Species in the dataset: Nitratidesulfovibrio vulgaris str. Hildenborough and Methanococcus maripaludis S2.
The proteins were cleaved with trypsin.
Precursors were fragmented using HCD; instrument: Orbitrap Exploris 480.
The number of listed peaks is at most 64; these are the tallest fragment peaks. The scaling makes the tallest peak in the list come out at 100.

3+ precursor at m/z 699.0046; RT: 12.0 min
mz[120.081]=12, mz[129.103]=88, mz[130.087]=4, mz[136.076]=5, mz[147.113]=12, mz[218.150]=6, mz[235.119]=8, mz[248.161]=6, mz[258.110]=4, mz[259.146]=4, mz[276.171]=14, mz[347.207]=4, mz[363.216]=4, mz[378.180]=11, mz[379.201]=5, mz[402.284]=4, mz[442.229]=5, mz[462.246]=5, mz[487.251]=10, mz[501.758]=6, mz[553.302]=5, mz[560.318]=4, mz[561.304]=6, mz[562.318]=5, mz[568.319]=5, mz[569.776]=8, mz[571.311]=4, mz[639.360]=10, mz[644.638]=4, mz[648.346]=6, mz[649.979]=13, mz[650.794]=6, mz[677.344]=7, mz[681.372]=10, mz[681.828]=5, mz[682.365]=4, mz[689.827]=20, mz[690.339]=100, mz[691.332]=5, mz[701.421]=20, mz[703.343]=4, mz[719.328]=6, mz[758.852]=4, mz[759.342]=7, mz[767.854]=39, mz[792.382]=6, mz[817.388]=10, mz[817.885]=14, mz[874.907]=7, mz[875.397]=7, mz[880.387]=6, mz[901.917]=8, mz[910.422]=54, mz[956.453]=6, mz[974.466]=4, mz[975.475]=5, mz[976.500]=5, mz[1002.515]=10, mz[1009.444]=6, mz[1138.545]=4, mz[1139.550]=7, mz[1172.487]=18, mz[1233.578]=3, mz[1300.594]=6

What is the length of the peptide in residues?
18 residues.

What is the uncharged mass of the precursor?
The m/z less the proton mass (1.00728), all multiplied by 3, is 2093.992 Da.

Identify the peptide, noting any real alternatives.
{"FKADVPHKYENNGSEMTK": "99%"}

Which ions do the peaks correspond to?
y1 147.11 | y2 248.16 | y3 379.20 | y8 880.39 | y10 1172.49 | y11 1300.59 | y11++ 650.79 | y12++ 719.33 | y13++ 767.85 | y14++ 817.39 | y15++ 874.91 | y16++ 910.42 | y17++ 974.47 | y17+++ 649.98 | b2 276.17 | b3 347.21 | b5 561.30 | y1-H2O 129.10 | y1-NH3 130.09 | y13-H2O++ 758.85 | y13-NH3++ 759.34 | y16-NH3++ 901.92 | b2-NH3 259.15 | int(PHK) 363.22 | imm. F 120.08 | imm. Y 136.08 | y14++ iso1 817.89